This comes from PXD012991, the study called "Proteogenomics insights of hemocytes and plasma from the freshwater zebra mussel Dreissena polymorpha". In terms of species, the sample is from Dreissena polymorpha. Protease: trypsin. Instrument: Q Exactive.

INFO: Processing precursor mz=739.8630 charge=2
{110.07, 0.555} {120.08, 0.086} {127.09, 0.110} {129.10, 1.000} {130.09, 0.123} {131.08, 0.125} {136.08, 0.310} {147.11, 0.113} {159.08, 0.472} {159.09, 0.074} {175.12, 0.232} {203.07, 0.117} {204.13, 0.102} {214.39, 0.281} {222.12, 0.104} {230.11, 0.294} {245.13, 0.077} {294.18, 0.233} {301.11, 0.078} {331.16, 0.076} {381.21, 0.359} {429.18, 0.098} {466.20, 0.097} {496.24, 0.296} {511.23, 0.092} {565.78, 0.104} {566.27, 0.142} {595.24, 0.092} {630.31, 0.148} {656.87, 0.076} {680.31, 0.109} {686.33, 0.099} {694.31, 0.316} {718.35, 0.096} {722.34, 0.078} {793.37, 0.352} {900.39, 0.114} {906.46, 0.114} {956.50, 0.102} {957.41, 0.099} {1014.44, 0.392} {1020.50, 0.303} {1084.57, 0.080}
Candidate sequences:
#1 SAATQNLVVEM[Oxidation]DGK (0.99)
Modifications: oxidation on M11 | Molecular formula: C60H103N17O24S | Calculated monoisotopic mass: 1477.7083 Da | Error: +2.2 ppm | Explained intensity: 50% | Backbone bonds with an ion: 11 of 13 | Protein: Enoyl-CoA delta isomerase 1, mitochondrial (DPMN_024506, A0A9D4LPG3) | Protein's organism: Dreissena polymorpha | Precursor neutral mass: 1477.711 Da | Termini: one end was not made by the enzyme | Residues whose order the peaks leave open: S1-A2, M11-D12
Ions assigned:
y1-H2O 129.10
y1-NH3 130.09
a2 131.08
y1 147.11
b2 159.08
y2 204.13
b3 230.11
b4 331.16
y4 466.20
y10-H2O++ 565.78
y10-NH3++ 566.27
y5 595.24
y6-CH4SO 630.31
y6 694.31
y7 793.37
y8 906.46
y9-CH4SO 956.50
y9 1020.50
y10-CH4SO 1084.57